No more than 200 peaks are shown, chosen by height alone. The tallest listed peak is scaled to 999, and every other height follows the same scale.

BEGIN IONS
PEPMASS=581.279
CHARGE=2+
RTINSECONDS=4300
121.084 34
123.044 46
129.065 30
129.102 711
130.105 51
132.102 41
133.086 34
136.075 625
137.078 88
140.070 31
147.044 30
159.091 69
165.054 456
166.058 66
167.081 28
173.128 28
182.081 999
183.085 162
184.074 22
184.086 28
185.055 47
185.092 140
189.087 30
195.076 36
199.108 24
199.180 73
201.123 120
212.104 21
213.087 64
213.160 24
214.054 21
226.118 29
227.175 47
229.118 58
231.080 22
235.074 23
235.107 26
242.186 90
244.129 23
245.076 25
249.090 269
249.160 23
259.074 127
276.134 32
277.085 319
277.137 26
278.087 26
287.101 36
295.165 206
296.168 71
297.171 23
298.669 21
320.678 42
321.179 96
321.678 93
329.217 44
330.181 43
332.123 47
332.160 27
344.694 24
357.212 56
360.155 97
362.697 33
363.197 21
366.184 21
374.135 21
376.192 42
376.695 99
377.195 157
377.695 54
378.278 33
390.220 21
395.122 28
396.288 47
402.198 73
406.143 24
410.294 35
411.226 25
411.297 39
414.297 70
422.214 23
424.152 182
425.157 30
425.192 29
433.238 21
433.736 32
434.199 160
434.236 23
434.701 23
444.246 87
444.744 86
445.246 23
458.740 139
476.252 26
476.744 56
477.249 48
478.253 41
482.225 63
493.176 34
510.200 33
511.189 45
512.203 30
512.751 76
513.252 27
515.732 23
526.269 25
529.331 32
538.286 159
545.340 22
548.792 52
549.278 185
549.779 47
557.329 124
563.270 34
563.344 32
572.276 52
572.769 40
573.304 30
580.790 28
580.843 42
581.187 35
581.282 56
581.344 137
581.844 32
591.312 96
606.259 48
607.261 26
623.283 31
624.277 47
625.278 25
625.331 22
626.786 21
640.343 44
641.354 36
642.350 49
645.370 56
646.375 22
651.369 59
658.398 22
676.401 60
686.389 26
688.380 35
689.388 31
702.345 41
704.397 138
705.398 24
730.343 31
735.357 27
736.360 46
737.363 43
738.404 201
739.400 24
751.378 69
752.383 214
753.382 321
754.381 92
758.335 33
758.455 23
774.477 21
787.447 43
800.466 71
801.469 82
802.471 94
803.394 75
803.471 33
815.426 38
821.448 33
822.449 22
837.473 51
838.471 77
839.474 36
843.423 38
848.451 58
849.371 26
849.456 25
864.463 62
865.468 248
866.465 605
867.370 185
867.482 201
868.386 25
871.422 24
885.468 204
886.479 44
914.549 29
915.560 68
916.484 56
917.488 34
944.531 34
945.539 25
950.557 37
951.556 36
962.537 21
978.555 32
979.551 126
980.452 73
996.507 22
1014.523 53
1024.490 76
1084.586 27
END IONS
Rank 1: M[Oxidation]EFSLKDLY, probability 0.99
Chemical formula: C53H80N10O17S; Bonds covered: 7 of 8; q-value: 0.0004; Protein match: DNA helicase MCM8 (MCM8, Q9UJA3); Residues: 383-391; Organism: Homo sapiens; Observed mass: 1160.543 Da; Residues the ladder does not order: K6-D7
Peak annotations: 136.075 -> imm. Y; 137.078 -> imm. Y 13C; 182.081 -> y_1; 183.085 -> y_1 13C; 184.086 -> y_1 13C2; 213.087 -> b_2-CH4SO; 249.090 -> a_2; 259.074 -> b_2-H2O; 277.085 -> b_2; 278.087 -> b_2 13C; 295.165 -> y_2; 296.168 -> y_2 13C; 297.171 -> y_2 13C2; 329.217 -> SLK internal; 357.212 -> LKD internal; 360.155 -> b_3-CH4SO; 406.143 -> b_3-H2O; 424.152 -> b_3; 425.157 -> b_3 13C; 425.192 -> b_7-H2O^2; 434.199 -> b_7^2; 434.701 -> b_7^2 13C; 444.246 -> SLKD internal; 445.246 -> SLKD internal 13C; 482.225 -> b_8-NH3^2; 493.176 -> b_4-H2O; 511.189 -> b_4; 538.286 -> y_4; 549.278 -> prec-CH4SO^2; 549.779 -> prec-CH4SO^2 13C; 572.276 -> prec-H2O^2; 572.769 -> prec-NH3^2; 581.282 -> prec^2; 606.259 -> b_5-H2O; 607.261 -> b_5-H2O 13C; 651.369 -> y_5; 738.404 -> y_6; 803.394 -> b_7-CH4SO; 849.371 -> b_7-H2O; 885.468 -> y_7; 886.479 -> y_7 13C; 996.507 -> y_8-H2O; 1014.523 -> y_8

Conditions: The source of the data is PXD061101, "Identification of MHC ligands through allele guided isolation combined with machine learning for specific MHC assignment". Derived from Homo sapiens. Sample details: strain: LP-1; material: cell line MHC class I immunopeptides; extract: 50% acetonitrile C18 elution. A protease was not used on the sample before the peptides were measured. Instrument and fragmentation method: Q Exactive, HCD.